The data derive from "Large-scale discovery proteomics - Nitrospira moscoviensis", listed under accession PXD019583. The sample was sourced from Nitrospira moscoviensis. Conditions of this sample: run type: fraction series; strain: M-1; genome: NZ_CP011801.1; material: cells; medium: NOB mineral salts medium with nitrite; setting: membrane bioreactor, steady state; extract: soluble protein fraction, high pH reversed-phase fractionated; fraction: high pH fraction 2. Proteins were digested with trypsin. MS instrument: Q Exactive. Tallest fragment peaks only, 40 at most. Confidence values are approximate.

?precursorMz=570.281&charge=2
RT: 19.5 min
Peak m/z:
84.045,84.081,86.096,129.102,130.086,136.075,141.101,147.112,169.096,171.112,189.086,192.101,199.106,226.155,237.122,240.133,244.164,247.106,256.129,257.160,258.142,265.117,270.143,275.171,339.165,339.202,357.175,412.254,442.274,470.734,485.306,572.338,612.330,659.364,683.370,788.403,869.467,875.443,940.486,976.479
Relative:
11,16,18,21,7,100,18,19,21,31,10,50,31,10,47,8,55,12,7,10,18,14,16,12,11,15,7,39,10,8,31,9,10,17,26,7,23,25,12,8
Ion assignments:
84.05: immonium E-H2O
84.08: immonium K-NH3
86.10: immonium L/I
129.10: y1-H2O
130.09: y1-NH3
136.08: immonium Y
147.11: y1
189.09: internal TS
237.12: a2
247.11: b2-H2O
257.16: y2-H2O
258.14: y2-NH3
265.12: b2
275.17: y2
339.20: internal PIQ
485.31: y4
572.34: y5
659.36: y6
875.44: y8
Call: YTSESSPIQK
Estimated probability: 0.99
Mods: none | Calculated mass: 1138.5506 Da | Explained intensity: 50% | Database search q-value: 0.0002 | Protein match: Protein argonaute (NITMOv2_3729, A0A0K2GGQ5) | Location: 465-474 | Measured neutral mass: 1138.547 Da | Order not shown by the fragments: Y1-T2, S3-E4, P7-I8
Apparently also in the isolation window: TPASVAAEPAPK, charge 2, m/z 569.81; its peaks: b2 199.11, y2 244.16, b3 270.14, b4 357.18, y4 412.25, y6 612.33, y7 683.37, y9 869.47